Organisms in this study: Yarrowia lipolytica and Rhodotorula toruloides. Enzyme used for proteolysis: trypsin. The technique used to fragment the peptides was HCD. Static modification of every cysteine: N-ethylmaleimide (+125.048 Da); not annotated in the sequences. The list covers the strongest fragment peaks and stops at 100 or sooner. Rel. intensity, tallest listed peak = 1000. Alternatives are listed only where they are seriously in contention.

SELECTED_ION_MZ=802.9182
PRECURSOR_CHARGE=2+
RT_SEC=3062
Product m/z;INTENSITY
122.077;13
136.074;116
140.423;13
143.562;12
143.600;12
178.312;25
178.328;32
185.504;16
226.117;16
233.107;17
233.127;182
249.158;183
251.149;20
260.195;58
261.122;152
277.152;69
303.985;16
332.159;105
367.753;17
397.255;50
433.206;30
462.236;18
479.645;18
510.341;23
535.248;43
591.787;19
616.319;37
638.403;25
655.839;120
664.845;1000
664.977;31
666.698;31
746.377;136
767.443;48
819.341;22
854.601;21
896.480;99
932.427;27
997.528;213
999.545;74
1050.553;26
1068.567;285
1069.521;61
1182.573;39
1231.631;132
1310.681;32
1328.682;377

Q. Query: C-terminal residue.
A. Lysine (K).

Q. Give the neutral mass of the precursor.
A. Take the m/z, subtract 1.00728, multiply what remains by 2, and you get 1603.822 Da.

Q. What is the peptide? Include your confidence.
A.
- IYPYATEEQLHLK [99%]

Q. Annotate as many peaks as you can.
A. 260.195 [y2]; 397.255 [y3]; 510.341 [y4]; 638.403 [y5]; 767.443 [y6]; 896.480 [y7]; 997.528 [y8]; 1068.567 [y9]; 1231.631 [y10]; 616.319 [y10²⁺]; 1328.682 [y11]; 664.845 [y11²⁺]; 746.377 [y12²⁺]; 277.152 [b2]; 1050.553 [y9-H2O]; 1310.681 [y11-H2O]; 655.839 [y11-H2O²⁺]; 249.158 [a2]; 233.127 [internal-YP-CO]; 251.149 [internal-LH]; 261.122 [internal-YP]; 332.159 [internal-PYA]; 433.206 [internal-PYAT]; 136.074 [imm Y]

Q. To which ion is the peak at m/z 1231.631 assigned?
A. What appears at m/z 1231.631 is y10, namely the last 10 residues (YATEEQLHLK), charge 1+.

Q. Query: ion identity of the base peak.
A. At m/z 664.845 the ion is y11²⁺, which denotes the last 11 residues (PYATEEQLHLK), charge 2+.

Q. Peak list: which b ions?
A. b2.

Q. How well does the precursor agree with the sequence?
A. With a calculated m/z of 802.9196, the error comes to -1.7 ppm.